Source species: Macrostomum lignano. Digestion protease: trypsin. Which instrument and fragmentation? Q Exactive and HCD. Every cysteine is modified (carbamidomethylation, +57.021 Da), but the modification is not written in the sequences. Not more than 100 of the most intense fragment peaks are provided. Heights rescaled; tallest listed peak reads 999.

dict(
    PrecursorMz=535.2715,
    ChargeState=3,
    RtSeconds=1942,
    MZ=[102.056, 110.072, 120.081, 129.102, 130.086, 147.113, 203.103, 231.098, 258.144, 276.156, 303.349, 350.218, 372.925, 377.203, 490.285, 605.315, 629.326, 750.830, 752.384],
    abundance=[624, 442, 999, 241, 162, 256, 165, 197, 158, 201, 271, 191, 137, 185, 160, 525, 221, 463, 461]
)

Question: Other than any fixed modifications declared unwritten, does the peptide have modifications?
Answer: Negative.

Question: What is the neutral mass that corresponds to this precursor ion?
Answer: Subtract 1.00728 from the m/z and multiply the result by 3: 1602.793 Da.

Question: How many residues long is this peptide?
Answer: Residue count: 14.

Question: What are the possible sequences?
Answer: LVHNASTEFDLTEK (prob. 0.99)

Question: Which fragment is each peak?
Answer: 102.056 = imm. E, 110.072 = imm. H, 120.081 = imm. F, 129.102 = y1-H2O, 130.086 = y1-NH3, 147.113 = y1, 203.103 = int TE-CO, 231.098 = int TE, 258.144 = y2-H2O, 276.156 = y2, 350.218 = b3, 377.203 = y3, 490.285 = y4, 605.315 = y5, 752.384 = y6

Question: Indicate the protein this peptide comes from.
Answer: 60S ribosomal protein L3 (A0A1I8I8V1), residues 888 to 901 (other genes whose proteins hold it: 6).

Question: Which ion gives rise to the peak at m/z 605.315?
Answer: The peak at m/z 605.315 is assigned to y5, which represents the last 5 residues (DLTEK), charge 1+.

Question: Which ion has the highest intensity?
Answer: Identity of m/z 120.081: imm. F - the immonium ion of phenylalanine.